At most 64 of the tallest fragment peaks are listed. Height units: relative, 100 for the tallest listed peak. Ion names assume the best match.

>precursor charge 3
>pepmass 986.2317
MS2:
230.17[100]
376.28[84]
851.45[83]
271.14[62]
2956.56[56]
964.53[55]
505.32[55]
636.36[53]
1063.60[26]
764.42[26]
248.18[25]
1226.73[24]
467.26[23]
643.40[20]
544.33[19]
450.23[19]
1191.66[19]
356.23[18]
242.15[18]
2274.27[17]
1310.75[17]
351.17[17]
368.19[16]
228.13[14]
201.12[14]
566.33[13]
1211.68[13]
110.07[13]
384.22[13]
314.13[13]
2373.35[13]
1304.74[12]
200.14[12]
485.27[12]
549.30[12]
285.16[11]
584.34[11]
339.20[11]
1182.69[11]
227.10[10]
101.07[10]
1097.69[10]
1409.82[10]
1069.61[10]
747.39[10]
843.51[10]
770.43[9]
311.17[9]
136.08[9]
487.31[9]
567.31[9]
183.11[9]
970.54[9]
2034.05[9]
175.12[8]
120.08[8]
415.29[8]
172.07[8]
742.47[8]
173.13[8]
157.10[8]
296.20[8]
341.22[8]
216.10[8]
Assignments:
* 376.28 = y1
* 505.32 = y2
* 636.36 = y3
* 764.42 = y4
* 851.45 = y5
* 964.53 = y6
* 1063.60 = y7
* 1191.66 = y8
* 1304.74 = y9
* 2274.27 = y16
* 2373.35 = y17
* 157.10 = b2
* 271.14 = b3
* 384.22 = b4
* 485.27 = b5
* 584.34 = b6
* 1097.69 = b9
* 1226.73 = b10
* 770.43 = b13^2
* 487.31 = y2-18
* 747.39 = y4-17
* 467.26 = b5-18
* 566.33 = b6-18
* 567.31 = b6-17
* 356.23 = a4
* 172.07 = internal-GN
* 173.13 = internal-TV-28
* 183.11 = internal-TV-18
* 200.14 = internal-NL-28
* 201.12 = internal-TV
* 216.10 = internal-SQ
* 227.10 = internal-EP
* 228.13 = internal-NL
* 242.15 = internal-LQ
* 285.16 = internal-GNL
* 314.13 = internal-PES
* 341.22 = internal-LQV
* 415.29 = internal-GK[TMT6plex]
* 544.33 = internal-GK[TMT6plex]E
* 643.40 = internal-VGK[TMT6plex]E
* 101.07 = imm. Q
* 230.17 = tag ion
Peptide: VGNLTVVGK[TMT6plex]EPESILQVLSQMEK[TMT6plex] [0.99]
Mods: a TMT 6/10/11-plex tag on K9 and a TMT 6/10/11-plex tag on K23 | Formula: C125[13C]8H228N30[15N]2O40S | Bonds covered: 18 of 22 | From protein: Aspartate aminotransferase, cytoplasmic (GOT1, P17174) | Order taken from the database: V1-G2, G8-K9, P11-S13

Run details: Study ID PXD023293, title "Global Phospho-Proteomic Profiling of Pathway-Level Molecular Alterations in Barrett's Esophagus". Taxonomy: Homo sapiens. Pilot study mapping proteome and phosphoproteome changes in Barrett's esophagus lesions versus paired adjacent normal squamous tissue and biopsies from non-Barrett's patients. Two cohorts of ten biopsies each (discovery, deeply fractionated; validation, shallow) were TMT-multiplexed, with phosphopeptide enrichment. Sample details: material: esophageal biopsy; multiplexed: Barrett's esophagus, paired adjacent normal and non-Barrett's control biopsies. The enzyme used for digestion was trypsin. Instrument: Q Exactive HF-X. The software merged each recognised isotope cluster into one peak at charge 1.